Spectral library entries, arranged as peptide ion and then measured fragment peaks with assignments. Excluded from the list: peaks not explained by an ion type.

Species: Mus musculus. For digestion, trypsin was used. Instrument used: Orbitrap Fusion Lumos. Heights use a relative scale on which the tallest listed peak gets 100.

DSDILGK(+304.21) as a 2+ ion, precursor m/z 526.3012
175.071	6	a2
185.055	31	b2-H2O
201.123	19	internal DI-CO
203.066	13	b2
229.118	6	internal DI
300.082	65	b3-H2O
305.214	15	cleaved tag
316.150	3	internal SDI
318.093	69	b3
403.182	10	a4
413.165	2	b4-H2O
431.176	7	b4
451.319	31	y1
508.340	100	y2
603.412	2	y3-H2O
621.424	60	y3
734.507	3	y4
Confidence in the match: 98%

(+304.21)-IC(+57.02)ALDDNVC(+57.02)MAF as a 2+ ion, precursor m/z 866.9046
120.080	35	immonium F
166.086	10	y1
237.123	8	y2
305.214	47	cleaved tag
345.104	7	internal DDN
363.115	11	internal C(+57.02)MA
390.303	21	a1
418.298	56	b1
578.328	37	b2
621.370	8	a3
649.365	100	b3
762.448	43	b4
877.475	30	b5
992.501	42	b6
1078.551	7	a7
1106.544	50	b7
1205.617	6	b8
Confidence in the match: 99%

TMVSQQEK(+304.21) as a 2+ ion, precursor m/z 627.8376
159.113	3	internal VS-CO
187.107	8	internal VS
198.087	3	internal SQ-H2O
203.121	5	internal MV-CO
205.100	100	a2
216.097	15	internal SQ
231.116	2	internal MV
233.095	74	b2
257.124	3	internal QQ
305.214	14	cleaved tag
332.163	8	b3
344.156	4	internal SQQ
401.185	3	b4-H2O
409.738	8	y4-H2O^2+
419.195	2	b4
451.319	70	y1
562.351	9	y2-H2O
580.362	49	y2
690.409	6	y3-H2O
691.393	19	y3-NH3
708.420	27	y3
818.468	3	y4-H2O
819.451	9	y4-NH3
836.478	4	y4
905.497	3	y5-H2O
906.482	3	y5-NH3
923.509	18	y5
Confidence in the match: 99%

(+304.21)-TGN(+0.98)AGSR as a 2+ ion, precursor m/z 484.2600
112.087	2	immonium R-NH3
158.092	7	y1-NH3
175.119	13	y1
216.097	1	internal AGS
245.124	4	y2-NH3
262.151	1	y2
302.145	5	y3-NH3
305.214	2	cleaved tag
319.172	3	y3
372.199	4	y4-H2O
373.182	6	y4-NH3
390.209	100	y4
406.262	2	b1
463.283	2	b2
475.254	2	prec-H2O^2+
487.225	6	y5-H2O
488.209	3	y5-NH3
505.236	6	y5
545.231	2	y6-NH3
562.257	3	y6
578.310	19	b3
621.352	1	a4
649.346	4	b4
706.368	4	b5
Confidence in the match: 99%